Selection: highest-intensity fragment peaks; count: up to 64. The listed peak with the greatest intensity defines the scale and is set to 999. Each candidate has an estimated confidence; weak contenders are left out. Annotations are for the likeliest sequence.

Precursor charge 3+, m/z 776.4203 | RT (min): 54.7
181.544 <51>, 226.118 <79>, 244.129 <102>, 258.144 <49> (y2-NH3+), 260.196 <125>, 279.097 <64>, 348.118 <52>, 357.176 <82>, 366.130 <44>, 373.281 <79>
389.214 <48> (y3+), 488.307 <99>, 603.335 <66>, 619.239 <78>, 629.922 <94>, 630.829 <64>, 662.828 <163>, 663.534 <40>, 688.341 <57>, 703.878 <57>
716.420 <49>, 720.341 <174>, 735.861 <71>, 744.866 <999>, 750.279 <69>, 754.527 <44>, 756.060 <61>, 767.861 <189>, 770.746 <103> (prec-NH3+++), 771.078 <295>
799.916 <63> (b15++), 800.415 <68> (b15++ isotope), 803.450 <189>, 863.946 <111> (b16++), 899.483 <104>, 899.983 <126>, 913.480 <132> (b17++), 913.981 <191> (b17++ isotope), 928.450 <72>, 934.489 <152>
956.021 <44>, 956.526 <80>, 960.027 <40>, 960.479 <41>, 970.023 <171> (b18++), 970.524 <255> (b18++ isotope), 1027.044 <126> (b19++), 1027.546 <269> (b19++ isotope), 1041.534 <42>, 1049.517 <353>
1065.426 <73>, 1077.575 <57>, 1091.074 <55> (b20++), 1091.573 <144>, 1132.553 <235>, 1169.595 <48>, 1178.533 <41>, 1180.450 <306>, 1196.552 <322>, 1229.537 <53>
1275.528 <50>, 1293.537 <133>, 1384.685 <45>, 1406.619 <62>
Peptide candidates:
1) TGSFGDRPARPTLLEQVLNQK - 0.90
Matched intensity: 21%
Precursor neutral mass: 2326.239 Da

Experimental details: Taxonomy: Homo sapiens. Conditions of this sample: strain: JVM2; material: nuclear protein extract; genotype: BioID2-SOX11 fusion; treatment: doxycycline 0.1 ug/mL and biotin 50 uM; time: 24 h; extract: streptavidin pull-down of biotinylated proteins. Enzyme: trypsin. Instrument and fragmentation method: Orbitrap Fusion Lumos, HCD.